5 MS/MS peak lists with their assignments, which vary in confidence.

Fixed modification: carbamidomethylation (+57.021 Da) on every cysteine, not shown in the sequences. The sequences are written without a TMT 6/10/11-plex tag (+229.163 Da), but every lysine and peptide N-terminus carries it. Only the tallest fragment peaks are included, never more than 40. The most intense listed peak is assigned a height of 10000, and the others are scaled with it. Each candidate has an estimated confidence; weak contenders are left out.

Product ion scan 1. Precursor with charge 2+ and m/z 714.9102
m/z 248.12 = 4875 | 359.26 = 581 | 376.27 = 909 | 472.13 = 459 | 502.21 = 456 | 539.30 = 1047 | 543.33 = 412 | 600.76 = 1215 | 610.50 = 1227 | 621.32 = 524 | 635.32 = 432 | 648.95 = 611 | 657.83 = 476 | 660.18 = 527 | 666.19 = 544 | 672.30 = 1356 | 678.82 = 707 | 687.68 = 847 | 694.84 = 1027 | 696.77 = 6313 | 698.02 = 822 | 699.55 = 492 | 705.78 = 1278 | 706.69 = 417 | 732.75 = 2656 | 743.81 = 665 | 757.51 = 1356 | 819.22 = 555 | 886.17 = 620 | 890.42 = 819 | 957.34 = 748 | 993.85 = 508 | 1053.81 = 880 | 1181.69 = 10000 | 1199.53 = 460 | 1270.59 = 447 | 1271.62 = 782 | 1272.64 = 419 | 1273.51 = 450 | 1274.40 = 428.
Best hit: unidentified

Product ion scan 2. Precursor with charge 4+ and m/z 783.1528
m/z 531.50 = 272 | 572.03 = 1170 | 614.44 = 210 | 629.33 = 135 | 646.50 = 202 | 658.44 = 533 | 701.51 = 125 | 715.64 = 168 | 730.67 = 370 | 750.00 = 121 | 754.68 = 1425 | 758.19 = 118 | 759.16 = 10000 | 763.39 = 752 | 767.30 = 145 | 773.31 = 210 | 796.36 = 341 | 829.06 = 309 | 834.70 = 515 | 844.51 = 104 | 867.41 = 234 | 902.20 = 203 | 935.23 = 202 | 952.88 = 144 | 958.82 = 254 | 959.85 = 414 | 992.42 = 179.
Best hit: not identified

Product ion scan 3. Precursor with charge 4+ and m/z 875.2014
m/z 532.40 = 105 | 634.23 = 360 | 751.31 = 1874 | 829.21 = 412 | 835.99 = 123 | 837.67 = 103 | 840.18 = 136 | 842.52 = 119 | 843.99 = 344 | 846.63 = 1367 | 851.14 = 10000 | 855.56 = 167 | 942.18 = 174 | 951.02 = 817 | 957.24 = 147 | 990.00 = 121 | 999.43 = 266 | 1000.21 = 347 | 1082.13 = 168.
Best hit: no confident match

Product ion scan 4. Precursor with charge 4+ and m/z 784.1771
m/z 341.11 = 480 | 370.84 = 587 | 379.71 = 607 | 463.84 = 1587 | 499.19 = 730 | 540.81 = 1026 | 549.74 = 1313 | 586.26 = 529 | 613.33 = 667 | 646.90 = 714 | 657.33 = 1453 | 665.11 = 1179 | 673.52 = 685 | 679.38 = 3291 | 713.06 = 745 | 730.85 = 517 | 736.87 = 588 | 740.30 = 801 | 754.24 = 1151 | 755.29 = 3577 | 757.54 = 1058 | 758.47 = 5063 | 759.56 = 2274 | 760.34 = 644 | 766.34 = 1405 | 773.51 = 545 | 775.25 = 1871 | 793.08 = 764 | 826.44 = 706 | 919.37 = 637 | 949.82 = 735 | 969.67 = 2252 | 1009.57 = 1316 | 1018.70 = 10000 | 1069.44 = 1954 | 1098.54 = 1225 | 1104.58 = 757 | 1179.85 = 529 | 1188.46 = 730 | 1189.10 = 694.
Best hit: no confident match

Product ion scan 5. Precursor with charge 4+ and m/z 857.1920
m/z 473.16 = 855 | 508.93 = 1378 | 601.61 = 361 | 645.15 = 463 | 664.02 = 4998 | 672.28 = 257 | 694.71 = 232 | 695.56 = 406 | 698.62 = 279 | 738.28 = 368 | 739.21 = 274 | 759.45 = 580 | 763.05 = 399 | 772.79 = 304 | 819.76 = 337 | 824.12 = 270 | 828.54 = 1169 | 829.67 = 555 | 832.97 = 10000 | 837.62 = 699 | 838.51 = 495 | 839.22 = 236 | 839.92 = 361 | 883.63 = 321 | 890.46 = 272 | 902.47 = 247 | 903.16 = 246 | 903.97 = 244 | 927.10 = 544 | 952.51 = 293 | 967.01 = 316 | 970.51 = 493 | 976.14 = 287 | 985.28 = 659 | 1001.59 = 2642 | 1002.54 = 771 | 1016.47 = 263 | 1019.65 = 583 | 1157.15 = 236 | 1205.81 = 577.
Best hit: RANSNEDGESVSSIQES[+79.9663]PKISAQPK
How sure: 0.95
Mass error: -1.6 ppm
Matched intensity: 70%
Protein match: EH domain-containing and endocytosis protein 1 (EDE1, P34216)
Peak identities: [(832.97, "precursor-H3PO4^4"), (664.02, "y8^2"), (1001.59, "b17-H3PO4^2"), (508.93, "b7^2"), (473.16, "y2"), (1019.65, "y14^2"), (759.45, "y5"), (1205.81, "y18^2"), (927.10, "y13-H3PO4^2"), (763.05, "y10-H3PO4^2"), (976.14, "y13^2"), (698.62, "y9-H3PO4^2"), (1016.47, "b7"), (672.28, "y4"), (902.47, "b15^2")]

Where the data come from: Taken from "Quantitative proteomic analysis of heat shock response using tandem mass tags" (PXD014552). The sample was sourced from Saccharomyces cerevisiae. Low-resolution MS/MS; allow 0.5 m/z on fragment masses.